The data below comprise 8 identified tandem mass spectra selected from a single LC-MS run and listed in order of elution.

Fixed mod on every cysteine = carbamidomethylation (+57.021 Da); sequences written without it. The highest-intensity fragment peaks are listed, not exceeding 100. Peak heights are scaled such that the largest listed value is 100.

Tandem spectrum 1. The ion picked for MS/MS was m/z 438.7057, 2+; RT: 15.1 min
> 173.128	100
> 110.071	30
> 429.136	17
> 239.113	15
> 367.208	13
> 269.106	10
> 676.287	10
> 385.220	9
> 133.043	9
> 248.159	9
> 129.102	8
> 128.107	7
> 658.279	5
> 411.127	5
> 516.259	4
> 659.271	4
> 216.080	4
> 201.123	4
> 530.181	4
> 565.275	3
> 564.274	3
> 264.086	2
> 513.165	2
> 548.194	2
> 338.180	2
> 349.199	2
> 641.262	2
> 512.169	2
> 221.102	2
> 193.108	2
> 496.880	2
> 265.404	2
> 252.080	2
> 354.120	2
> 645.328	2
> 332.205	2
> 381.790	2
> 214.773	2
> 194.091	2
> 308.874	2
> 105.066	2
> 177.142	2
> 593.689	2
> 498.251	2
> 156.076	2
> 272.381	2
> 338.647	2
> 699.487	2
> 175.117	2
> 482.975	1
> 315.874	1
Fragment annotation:
- 173.128: a2
- 110.071: Imm-H
- 429.136: int. CMH
- 239.113: int. HT
- 367.208: y3-H2O
- 269.106: int. MH
- 676.287: y5
- 385.220: y3
- 133.043: Imm-C(cam)
- 248.159: y2
- 129.102: y1-H2O
- 658.279: y5-H2O
- 516.259: y4
- 659.271: y5-NH3
- 201.123: b2
- 530.181: int. CMHT
- 221.102: int. HT-H2O
- 498.251: y4-H2O
- 338.647: y5^2
Call: SICMHTK
Confidence: 90%

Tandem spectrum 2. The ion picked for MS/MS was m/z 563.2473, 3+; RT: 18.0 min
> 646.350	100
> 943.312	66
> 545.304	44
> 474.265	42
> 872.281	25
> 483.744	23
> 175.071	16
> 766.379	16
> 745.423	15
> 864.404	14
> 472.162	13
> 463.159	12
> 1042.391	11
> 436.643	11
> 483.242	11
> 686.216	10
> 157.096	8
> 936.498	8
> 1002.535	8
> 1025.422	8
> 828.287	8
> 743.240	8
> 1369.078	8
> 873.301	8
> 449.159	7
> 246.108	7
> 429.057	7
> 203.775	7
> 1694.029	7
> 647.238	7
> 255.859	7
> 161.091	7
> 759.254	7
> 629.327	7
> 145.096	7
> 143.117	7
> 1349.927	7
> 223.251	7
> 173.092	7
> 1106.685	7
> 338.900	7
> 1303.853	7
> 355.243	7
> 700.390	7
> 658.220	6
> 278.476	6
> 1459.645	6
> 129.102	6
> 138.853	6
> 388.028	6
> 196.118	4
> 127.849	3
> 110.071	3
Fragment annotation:
- 646.350: y7
- 943.312: b9
- 545.304: y6
- 474.265: y5
- 872.281: b8
- 175.071: a2
- 745.423: y8
- 472.162: b9^2
- 463.159: b9-H2O^2
- 1042.391: b10
- 436.643: b8^2
- 686.216: b6
- 157.096: int. GV
- 743.240: b7
- 629.327: y7-NH3
- 145.096: int. TA-CO
- 173.092: int. TA
- 658.220: a6
- 129.102: y1-H2O
- 110.071: Imm-H
Call: DSDCHAGEAVTAGNGVK
Confidence: 90%

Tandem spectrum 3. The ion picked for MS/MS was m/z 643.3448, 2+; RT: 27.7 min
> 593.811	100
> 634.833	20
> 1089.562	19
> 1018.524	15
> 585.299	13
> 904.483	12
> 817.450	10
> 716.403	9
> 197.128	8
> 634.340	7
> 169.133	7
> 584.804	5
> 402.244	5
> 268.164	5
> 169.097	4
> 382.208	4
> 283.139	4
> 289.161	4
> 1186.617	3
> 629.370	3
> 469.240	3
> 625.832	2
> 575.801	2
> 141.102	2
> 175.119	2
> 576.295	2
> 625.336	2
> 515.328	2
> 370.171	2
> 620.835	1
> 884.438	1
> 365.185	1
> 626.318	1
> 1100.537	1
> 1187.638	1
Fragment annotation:
- 593.811: y11^2
- 634.833: precursor-NH3^2
- 1089.562: y10
- 1018.524: y9
- 585.299: y11-NH3^2
- 904.483: y8
- 817.450: y7
- 716.403: y6
- 197.128: b2
- 634.340: precursor-H2O^2
- 169.133: a2
- 584.804: y11-H2O^2
- 402.244: y3
- 268.164: b3
- 169.097: int. PA
- 382.208: b4
- 283.139: int. PAN
- 289.161: y2
- 1186.617: y11
- 629.370: y5
- 469.240: b5
- 141.102: int. PA-CO
- 175.119: y1
- 515.328: y4
- 370.171: int. PANS
- 884.438: b9
- 365.185: b4-NH3
Call: VPANSTSNILNR
Confidence: 99%

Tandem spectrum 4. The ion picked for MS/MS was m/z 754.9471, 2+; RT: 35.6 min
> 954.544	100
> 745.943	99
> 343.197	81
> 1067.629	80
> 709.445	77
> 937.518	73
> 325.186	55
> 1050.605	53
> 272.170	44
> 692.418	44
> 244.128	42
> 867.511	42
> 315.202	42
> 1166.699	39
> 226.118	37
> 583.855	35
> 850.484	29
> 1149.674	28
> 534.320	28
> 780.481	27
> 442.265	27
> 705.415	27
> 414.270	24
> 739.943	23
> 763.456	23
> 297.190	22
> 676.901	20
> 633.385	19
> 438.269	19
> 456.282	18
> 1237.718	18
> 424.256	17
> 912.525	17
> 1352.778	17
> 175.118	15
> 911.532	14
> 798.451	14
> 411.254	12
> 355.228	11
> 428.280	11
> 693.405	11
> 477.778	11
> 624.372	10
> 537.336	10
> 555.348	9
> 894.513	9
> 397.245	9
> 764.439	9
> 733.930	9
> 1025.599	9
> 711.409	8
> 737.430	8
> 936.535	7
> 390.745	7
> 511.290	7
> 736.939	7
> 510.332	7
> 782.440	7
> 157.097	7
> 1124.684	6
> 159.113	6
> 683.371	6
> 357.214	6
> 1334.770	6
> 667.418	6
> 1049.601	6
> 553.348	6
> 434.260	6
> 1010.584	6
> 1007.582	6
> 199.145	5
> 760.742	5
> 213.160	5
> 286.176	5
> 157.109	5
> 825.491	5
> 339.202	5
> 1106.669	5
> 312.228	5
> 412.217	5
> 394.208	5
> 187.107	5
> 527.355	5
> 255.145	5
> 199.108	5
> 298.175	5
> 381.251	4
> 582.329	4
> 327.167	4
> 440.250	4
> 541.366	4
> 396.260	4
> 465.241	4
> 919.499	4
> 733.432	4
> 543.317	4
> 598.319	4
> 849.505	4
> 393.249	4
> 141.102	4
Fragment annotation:
- 954.544: y9
- 745.943: precursor-H2O^2
- 343.197: b4
- 1067.629: y10
- 709.445: y6
- 937.518: y9-NH3
- 325.186: b4-H2O
- 1050.605: y10-NH3
- 272.170: y2
- 692.418: y6-NH3
- 244.128: b3
- 867.511: y8
- 315.202: a4
- 1166.699: y11
- 226.118: b3-H2O
- 583.855: y11^2
- 850.484: y8-NH3
- 1149.674: y11-NH3
- 534.320: y10^2
- 780.481: y7
- 442.265: b5
- 705.415: y14^2
- 414.270: a5
- 763.456: y7-NH3
- 676.901: y13^2
- 633.385: y12^2
- 1237.718: b13
- 424.256: b5-H2O
- 175.118: y1
- 477.778: y9^2
- 624.372: b7-H2O
- 537.336: b6-H2O
- 555.348: b6
- 711.409: b8-H2O
- 936.535: y9-H2O
- 390.745: y7^2
- 782.440: b9-H2O
- 157.097: b2
- 159.113: int. SV-CO
- 1334.770: b14
- 434.260: y8^2
- 199.145: int. VV
- 213.160: int. VL
- 286.176: int. SVV
- 157.109: y1-H2O
- 312.228: int. VVL
- 187.107: int. SV
- 527.355: a6
- 255.145: y2-NH3
- 327.167: int. SAPA
- 849.505: y8-H2O
Call: VGSVVLSSAPALRPR
Confidence: 99%

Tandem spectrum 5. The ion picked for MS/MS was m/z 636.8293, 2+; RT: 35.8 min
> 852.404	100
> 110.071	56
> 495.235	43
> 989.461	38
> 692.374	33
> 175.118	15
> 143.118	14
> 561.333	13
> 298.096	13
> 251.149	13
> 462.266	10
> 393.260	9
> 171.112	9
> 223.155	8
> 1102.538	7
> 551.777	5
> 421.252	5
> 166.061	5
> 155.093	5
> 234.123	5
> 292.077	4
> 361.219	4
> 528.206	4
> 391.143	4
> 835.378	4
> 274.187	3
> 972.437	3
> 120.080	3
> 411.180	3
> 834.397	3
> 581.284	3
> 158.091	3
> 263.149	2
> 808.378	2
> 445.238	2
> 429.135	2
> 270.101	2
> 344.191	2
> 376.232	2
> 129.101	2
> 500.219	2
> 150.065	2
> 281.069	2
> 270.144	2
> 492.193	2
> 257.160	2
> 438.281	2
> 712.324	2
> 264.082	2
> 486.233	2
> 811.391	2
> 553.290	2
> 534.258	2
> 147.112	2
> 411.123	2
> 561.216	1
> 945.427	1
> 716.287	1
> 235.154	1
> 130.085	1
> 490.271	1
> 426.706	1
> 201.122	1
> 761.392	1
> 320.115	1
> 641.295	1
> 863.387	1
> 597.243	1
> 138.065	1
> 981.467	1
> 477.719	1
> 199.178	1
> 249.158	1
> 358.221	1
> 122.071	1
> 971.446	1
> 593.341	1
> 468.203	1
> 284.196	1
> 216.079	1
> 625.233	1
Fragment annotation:
- 852.404: y7
- 110.071: Imm-H
- 495.235: y8^2
- 989.461: y8
- 692.374: y6
- 175.118: y1
- 143.118: a2
- 561.333: y5
- 298.096: int. HC
- 251.149: int. LH
- 462.266: y4
- 393.260: a4
- 171.112: b2
- 223.155: int. LH-CO
- 1102.538: y9
- 551.777: y9^2
- 421.252: b4
- 292.077: int. CM
- 361.219: y3
- 528.206: int. HCMV
- 391.143: int. CMV
- 835.378: y7-NH3
- 274.187: y2
- 972.437: y8-NH3
- 411.180: int. LHC
- 834.397: y7-H2O
- 581.284: b5
- 158.091: y1-NH3
- 445.238: y4-NH3
- 429.135: int. HCM
- 270.101: int. HC-CO
- 344.191: y3-NH3
- 492.193: int. CMVT
- 257.160: y2-NH3
- 712.324: b6
- 264.082: int. CM-CO
- 486.233: y8-H2O^2
- 811.391: b7
- 553.290: a5
- 426.706: y7^2
- 201.122: int. VT
- 981.467: b9-H2O
- 971.446: y8-H2O
- 284.196: b3
Call: GLLHCMVTSVR
Confidence: 99%

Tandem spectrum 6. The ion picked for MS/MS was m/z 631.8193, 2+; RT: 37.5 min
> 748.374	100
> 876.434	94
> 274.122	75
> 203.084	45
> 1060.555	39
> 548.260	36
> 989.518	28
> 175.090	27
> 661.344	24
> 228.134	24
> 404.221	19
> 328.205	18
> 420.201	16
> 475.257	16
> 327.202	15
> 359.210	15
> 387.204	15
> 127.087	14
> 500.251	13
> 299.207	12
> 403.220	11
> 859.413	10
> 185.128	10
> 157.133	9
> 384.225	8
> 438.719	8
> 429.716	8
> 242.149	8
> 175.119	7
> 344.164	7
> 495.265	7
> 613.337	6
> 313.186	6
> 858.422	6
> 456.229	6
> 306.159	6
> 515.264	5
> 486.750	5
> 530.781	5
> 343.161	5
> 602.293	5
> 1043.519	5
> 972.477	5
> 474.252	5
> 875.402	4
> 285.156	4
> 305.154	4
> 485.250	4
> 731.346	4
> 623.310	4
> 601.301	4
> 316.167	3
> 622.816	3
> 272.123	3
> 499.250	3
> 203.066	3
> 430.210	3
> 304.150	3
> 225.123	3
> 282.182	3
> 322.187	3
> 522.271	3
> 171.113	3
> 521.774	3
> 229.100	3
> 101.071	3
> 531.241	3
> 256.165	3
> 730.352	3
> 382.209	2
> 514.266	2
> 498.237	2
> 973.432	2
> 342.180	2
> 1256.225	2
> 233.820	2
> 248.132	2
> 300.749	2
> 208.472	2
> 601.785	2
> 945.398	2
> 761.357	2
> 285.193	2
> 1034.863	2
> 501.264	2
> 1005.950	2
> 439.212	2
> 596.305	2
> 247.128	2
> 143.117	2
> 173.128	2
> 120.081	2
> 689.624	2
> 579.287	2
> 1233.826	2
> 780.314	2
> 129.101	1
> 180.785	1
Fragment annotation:
- 748.374: y6
- 876.434: y7
- 274.122: b3
- 203.084: b2
- 1060.555: y9
- 548.260: y4
- 989.518: y8
- 175.090: a2
- 661.344: y5
- 420.201: y3
- 359.210: a4
- 387.204: b4
- 859.413: y7-NH3
- 185.128: int. AL
- 157.133: int. AL-CO
- 438.719: y7^2
- 429.716: y7-H2O^2
- 242.149: int. LQ
- 175.119: y1
- 495.265: y8^2
- 313.186: int. ALQ
- 858.422: y7-H2O
- 306.159: y2
- 515.264: b5
- 486.750: y8-NH3^2
- 530.781: y9^2
- 602.293: b6
- 1043.519: y9-NH3
- 731.346: y6-NH3
- 623.310: precursor-NH3^2
- 316.167: int. MAL
- 622.816: precursor-H2O^2
- 430.210: y7-NH3^2
- 522.271: y9-NH3^2
- 521.774: y9-H2O^2
- 101.071: Imm-Q
- 498.237: b5-NH3
- 596.305: y10^2
Call: AMALQSIQNMR
Confidence: 99%

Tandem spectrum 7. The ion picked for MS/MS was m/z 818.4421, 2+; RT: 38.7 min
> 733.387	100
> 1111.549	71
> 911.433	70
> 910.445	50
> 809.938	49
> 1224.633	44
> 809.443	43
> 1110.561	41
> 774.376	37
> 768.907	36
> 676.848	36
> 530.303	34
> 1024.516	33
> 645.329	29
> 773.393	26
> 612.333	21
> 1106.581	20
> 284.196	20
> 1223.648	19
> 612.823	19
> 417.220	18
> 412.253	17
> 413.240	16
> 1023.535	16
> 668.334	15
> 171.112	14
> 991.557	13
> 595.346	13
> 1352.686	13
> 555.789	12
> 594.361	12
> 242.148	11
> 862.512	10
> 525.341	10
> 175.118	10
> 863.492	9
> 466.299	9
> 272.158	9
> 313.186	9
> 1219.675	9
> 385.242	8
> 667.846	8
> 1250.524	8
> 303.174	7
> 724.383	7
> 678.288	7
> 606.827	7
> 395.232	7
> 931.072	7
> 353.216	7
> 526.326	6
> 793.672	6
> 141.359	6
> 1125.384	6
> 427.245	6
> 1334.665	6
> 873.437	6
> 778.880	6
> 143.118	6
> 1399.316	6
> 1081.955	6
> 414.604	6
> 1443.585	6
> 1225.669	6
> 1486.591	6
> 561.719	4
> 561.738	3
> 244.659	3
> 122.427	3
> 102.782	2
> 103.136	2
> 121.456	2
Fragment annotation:
- 733.387: y12^2
- 1111.549: y9
- 911.433: y7
- 809.938: precursor-NH3^2
- 1224.633: y10
- 809.443: precursor-H2O^2
- 774.376: y6
- 768.907: y13^2
- 676.848: y11^2
- 530.303: y4
- 1024.516: y8
- 645.329: y5
- 1106.581: b10
- 284.196: b3
- 612.823: y10^2
- 417.220: y3
- 412.253: b4
- 668.334: y11-NH3^2
- 171.112: b2
- 991.557: b9
- 595.346: b6-NH3
- 1352.686: y11
- 594.361: b6-H2O
- 242.148: int. LQ
- 862.512: b8
- 525.341: b5
- 175.118: y1
- 313.186: int. ALQ
- 1219.675: b11
- 667.846: y11-H2O^2
- 303.174: y2
- 724.383: y12-H2O^2
- 395.232: b4-NH3
- 1334.665: y11-H2O
- 143.118: a2
Call: VALQLSLHEDINQR
Confidence: 99%

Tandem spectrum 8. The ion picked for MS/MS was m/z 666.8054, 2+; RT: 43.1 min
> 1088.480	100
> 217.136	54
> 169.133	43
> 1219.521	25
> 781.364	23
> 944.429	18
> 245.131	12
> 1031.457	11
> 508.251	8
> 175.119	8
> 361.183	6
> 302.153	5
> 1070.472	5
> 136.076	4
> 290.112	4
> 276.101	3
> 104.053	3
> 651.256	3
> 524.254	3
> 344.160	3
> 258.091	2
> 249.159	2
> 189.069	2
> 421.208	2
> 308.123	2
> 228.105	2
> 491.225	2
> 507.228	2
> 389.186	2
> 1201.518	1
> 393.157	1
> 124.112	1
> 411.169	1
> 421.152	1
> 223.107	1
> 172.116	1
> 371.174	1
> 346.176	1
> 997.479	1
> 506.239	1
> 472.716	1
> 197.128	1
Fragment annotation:
- 1088.480: y9
- 217.136: a2
- 1219.521: y10
- 781.364: y6
- 944.429: y7
- 245.131: b2
- 1031.457: y8
- 508.251: y4
- 175.119: y1
- 361.183: y3
- 302.153: b3
- 1070.472: y9-H2O
- 136.076: Imm-Y
- 290.112: int. GSY-H2O
- 276.101: int. MGS
- 104.053: Imm-M
- 651.256: y5-NH3
- 344.160: y3-NH3
- 258.091: int. MGS-H2O
- 189.069: int. MG
- 421.208: int. GSYL
- 308.123: int. GSY
- 491.225: y4-NH3
- 507.228: y8-H2O^2
- 389.186: b4
- 1201.518: y10-H2O
- 371.174: b4-H2O
- 472.716: y7^2
Call: IMGSYLCFGER
Confidence: 99%

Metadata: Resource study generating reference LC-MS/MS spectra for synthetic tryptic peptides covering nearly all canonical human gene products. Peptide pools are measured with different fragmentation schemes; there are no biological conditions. Sample conditions: run type: standard. Peptide fragmentation: HCD. Sample: chemically synthesised peptides.